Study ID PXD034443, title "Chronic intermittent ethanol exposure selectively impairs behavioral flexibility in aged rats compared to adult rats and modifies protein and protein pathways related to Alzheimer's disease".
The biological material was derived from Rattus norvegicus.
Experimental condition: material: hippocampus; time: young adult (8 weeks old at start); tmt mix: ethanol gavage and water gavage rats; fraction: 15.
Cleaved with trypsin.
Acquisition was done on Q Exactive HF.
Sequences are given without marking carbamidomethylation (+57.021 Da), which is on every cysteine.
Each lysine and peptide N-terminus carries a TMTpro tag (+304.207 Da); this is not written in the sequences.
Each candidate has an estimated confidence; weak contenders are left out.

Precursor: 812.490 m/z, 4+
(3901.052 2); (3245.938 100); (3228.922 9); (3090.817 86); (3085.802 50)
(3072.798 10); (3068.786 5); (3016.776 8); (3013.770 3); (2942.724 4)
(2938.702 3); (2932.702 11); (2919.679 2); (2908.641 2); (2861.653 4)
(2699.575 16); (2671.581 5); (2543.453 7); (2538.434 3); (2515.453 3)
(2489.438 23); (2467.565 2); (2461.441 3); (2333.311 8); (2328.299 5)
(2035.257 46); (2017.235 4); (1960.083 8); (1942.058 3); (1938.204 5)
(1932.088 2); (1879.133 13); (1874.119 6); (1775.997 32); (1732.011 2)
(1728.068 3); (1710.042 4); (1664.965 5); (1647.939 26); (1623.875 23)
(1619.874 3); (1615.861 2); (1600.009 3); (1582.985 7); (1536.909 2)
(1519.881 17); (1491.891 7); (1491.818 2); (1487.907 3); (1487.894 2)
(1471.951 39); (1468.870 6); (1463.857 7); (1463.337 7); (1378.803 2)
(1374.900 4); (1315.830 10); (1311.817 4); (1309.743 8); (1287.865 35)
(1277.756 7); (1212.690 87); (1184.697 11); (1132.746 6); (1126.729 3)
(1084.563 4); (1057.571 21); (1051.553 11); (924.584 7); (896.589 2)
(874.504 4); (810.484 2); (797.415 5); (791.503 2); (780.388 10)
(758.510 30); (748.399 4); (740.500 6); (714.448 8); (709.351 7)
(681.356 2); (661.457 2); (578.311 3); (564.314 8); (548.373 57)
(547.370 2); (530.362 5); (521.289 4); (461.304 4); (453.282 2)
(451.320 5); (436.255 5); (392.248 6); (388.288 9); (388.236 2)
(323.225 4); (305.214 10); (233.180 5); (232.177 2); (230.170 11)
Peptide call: SEGMAKPPLQQPSPKPIPK 99%
Molecular formula: C123[13C]28H252N28[15N]8O38S; Backbone bonds with an ion: 16 of 18; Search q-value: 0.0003; Protein: Protein piccolo (Pclo, Q9JKS6); Location: 199-217; Protein's organism: Rattus norvegicus
Labelled peaks: whole tag (305.214) | b1 (392.248) | internal PPLQ (436.255) | y1 (451.320) | b2 (521.289) | y2-18 (530.362) | y2 (548.373) | internal PPLQQ (564.314) | b3 (578.311) | y3 (661.457) | a4 (681.356) | b4 (709.351) | internal PSPK (714.448) | y4-18 (740.500) | y4 (758.510) | b5 (780.388) | y9-18^2 (791.503) | internal PSPKPI (924.584) | a6 (1184.697) | b6 (1212.690) | y6 (1287.865) | b7 (1309.743) | y7 (1374.900) | y8 (1471.951) | a9 (1491.891) | b9 (1519.881) | y9-17 (1582.985) | y9 (1600.009) | b10 (1647.939) | y10-18 (1710.042) | y10 (1728.068) | b11 (1775.997) | a13 (1932.088) | y12 (1938.204) | b13-18 (1942.058) | b13 (1960.083) | y13-18 (2017.235) | y13 (2035.257) | a15 (2461.441) | y14 (2467.565) | b15 (2489.438) | a17 (2671.581) | b17 (2699.575)